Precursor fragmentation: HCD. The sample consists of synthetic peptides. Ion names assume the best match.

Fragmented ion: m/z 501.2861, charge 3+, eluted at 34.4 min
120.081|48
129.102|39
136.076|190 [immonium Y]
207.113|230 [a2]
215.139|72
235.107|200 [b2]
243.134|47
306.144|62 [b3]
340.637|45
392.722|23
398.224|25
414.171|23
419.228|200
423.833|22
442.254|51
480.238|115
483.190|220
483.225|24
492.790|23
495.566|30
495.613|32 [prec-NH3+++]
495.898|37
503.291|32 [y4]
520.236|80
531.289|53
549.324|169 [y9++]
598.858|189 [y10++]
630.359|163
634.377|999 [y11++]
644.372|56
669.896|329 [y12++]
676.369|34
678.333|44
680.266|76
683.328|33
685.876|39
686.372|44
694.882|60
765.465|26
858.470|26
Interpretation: YAAVLRPLDTVQR
Probability: 99%
Close rivals: none close
Calculated mass: 1500.8413 Da
Precursor error: -3.2 ppm
Explained intensity: 58%
Bond coverage: 5 of 12
Order taken from the database: L5-D9, T10-R13